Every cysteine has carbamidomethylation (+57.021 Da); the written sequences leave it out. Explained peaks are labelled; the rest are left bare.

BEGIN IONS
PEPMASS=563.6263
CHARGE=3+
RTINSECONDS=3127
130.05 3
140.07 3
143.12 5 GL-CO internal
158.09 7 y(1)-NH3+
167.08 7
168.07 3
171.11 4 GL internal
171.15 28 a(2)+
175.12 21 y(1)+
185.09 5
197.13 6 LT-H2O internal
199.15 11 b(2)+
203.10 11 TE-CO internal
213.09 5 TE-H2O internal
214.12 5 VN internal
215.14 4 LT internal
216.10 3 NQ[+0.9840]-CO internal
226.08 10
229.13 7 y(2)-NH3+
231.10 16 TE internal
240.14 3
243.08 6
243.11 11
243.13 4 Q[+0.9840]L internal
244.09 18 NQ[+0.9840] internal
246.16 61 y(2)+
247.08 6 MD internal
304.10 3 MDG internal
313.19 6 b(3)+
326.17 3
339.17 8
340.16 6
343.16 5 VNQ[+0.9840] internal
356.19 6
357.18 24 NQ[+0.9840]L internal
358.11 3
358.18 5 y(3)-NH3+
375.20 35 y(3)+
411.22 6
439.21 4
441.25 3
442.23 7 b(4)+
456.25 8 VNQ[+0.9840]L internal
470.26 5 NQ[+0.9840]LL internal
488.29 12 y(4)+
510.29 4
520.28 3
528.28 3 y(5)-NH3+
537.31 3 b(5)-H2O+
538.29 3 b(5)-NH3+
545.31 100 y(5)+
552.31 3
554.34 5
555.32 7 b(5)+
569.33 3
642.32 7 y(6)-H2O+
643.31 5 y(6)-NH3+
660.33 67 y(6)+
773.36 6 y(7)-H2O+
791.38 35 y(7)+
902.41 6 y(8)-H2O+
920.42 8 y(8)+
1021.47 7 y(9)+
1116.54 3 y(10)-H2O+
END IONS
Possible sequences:
1. VVNQ[+0.9840]LLTEMDGLEAR, 85%
2. VVN[+0.9840]QLLTEMDGLEAR, 5%
3. VVNQLLTEMDGLEAR picked at isotope +1, 5%
Modified residues: deamidation on Q4
Chemical formula: C71H121N19O26S
Share of listed intensity explained: 85%
Cleavages seen: 13 of 14
Taxon: Homo sapiens
Precursor neutral mass: 1687.857 Da
Residues whose order the peaks leave open: none

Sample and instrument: The origin of the sample is Homo sapiens. The proteins underwent trypsin digestion. Fragmentation = HCD.